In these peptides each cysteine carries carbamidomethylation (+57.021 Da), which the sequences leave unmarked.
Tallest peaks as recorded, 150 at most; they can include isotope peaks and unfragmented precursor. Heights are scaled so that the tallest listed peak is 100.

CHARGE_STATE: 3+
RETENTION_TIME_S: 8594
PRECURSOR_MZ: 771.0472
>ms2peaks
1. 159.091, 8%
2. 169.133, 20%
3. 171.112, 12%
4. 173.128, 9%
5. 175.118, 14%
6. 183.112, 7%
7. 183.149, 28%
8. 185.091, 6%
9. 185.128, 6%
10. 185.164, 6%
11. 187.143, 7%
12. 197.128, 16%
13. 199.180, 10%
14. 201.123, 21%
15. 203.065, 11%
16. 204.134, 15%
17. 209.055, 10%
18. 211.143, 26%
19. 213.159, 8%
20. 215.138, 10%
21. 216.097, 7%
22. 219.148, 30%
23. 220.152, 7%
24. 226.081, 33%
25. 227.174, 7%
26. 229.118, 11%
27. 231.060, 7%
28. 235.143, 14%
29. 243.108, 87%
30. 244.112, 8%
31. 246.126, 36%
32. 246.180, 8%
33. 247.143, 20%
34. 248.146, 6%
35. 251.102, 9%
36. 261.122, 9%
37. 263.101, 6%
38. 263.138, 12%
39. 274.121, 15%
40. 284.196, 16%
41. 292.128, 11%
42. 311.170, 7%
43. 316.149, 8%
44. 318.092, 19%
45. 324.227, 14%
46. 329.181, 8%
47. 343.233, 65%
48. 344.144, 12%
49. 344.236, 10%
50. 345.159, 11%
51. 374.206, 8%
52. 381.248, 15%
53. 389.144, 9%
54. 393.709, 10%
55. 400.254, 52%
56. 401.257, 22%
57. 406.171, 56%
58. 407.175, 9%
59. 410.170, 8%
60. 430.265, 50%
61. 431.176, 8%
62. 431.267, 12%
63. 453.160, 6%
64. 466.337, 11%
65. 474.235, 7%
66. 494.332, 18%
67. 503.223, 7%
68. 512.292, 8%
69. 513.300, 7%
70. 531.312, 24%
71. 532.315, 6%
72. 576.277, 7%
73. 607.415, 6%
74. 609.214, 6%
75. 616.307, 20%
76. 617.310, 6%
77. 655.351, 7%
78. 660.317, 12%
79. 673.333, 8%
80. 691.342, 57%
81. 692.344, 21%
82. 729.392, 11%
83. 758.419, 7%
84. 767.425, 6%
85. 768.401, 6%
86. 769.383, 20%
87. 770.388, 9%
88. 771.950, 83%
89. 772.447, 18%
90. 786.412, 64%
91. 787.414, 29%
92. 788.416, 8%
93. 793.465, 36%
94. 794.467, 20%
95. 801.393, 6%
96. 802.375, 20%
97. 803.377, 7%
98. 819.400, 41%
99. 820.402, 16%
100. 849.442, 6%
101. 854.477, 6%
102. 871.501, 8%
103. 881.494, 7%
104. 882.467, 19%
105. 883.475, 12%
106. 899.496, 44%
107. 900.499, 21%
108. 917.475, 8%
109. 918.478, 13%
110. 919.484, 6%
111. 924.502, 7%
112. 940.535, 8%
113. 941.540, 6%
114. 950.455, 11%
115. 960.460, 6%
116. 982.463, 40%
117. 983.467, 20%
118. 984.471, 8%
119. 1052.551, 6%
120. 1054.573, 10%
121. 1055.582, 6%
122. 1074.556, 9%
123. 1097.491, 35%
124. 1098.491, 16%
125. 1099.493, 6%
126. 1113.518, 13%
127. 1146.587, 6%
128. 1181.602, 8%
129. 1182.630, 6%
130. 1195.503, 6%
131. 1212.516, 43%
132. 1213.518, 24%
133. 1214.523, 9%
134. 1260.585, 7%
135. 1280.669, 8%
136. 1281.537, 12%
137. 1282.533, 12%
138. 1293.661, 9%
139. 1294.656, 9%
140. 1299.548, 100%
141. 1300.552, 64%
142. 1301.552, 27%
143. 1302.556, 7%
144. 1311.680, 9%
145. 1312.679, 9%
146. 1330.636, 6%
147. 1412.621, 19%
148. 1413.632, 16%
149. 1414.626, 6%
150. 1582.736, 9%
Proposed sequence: NQYPILGLLSDDYQCTSPVK
Confidence: 0.99
Modifications: only the fixed ones; Theoretical neutral mass: 2310.1202 Da; Error: -0.2 ppm; Bonds covered: 17 of 19; From protein: POF1B helix-loop-helix domain-containing protein (pof1b, A0A671VT07); Location: 306-325; Measured neutral mass: 2310.120 Da; Order not shown by the fragments: N1-Q2, V19-K20
Fragment ions:
m/z 169.133: int. PV-CO
m/z 171.112: int. LG
m/z 173.128: int. LS-CO
m/z 183.112: int. LS-H2O
m/z 183.149: int. PI-CO
m/z 185.091: int. SP
m/z 197.128: int. PV
m/z 199.180: int. IL-CO
m/z 201.123: int. LS
m/z 203.065: int. SD
m/z 211.143: int. PI
m/z 226.081: b2-NH3+
m/z 227.174: int. IL
m/z 231.060: int. DD
m/z 243.108: b2+
m/z 244.112: b2+ isotope
m/z 246.180: y2+
m/z 261.122: int. YP
m/z 284.196: int. ILG
m/z 292.128: int. QY
m/z 316.149: int. LSD
m/z 318.092: int. SDD
m/z 324.227: int. PIL
m/z 343.233: y3+
m/z 344.236: y3+ isotope
m/z 374.206: int. YPI
m/z 381.248: int. PILG
m/z 389.144: b3-NH3+
m/z 406.171: b3+
m/z 407.175: b3+ isotope
m/z 430.265: y4+
m/z 431.176: int. LSDD
m/z 431.267: y4+ isotope
m/z 494.332: int. PILGL
m/z 503.223: b4+
m/z 531.312: y5+
m/z 532.315: y5+ isotope
m/z 607.415: int. PILGLL
m/z 616.307: b5+
m/z 617.310: b5+ isotope
m/z 673.333: y6-H2O+
m/z 691.342: y6+
m/z 692.344: y6+ isotope
m/z 729.392: b6+
m/z 758.419: a7+
m/z 768.401: b7-H2O+
m/z 769.383: b7-NH3+
m/z 770.388: b7-NH3+ isotope
m/z 786.412: b7+
m/z 787.414: b7+ isotope
m/z 788.416: b7+ 2nd isotope
m/z 801.393: y7-H2O+
m/z 802.375: y7-NH3+
m/z 803.377: y7-NH3+ isotope
m/z 819.400: y7+
m/z 820.402: y7+ isotope
m/z 871.501: a8+
m/z 882.467: b8-NH3+
m/z 883.475: b8-NH3+ isotope
m/z 899.496: b8+
m/z 900.499: b8+ isotope
m/z 982.463: y8+
m/z 983.467: y8+ isotope
m/z 984.471: y8+ 2nd isotope
m/z 1097.491: y9+
m/z 1098.491: y9+ isotope
m/z 1099.493: y9+ 2nd isotope
m/z 1212.516: y10+
m/z 1213.518: y10+ isotope
m/z 1214.523: y10+ 2nd isotope
m/z 1281.537: y11-H2O+
m/z 1282.533: y11-H2O+ isotope
m/z 1299.548: y11+
m/z 1300.552: y11+ isotope
m/z 1301.552: y11+ 2nd isotope
m/z 1302.556: y11+ 3rd isotope
m/z 1412.621: y12+
m/z 1413.632: y12+ isotope
m/z 1414.626: y12+ 2nd isotope
m/z 1582.736: y14+

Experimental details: Organism: Sparus aurata. Conditions of this sample: material: skin mucus; treatment: hypoxia. Digestion: trypsin. Spectra were acquired on Q Exactive.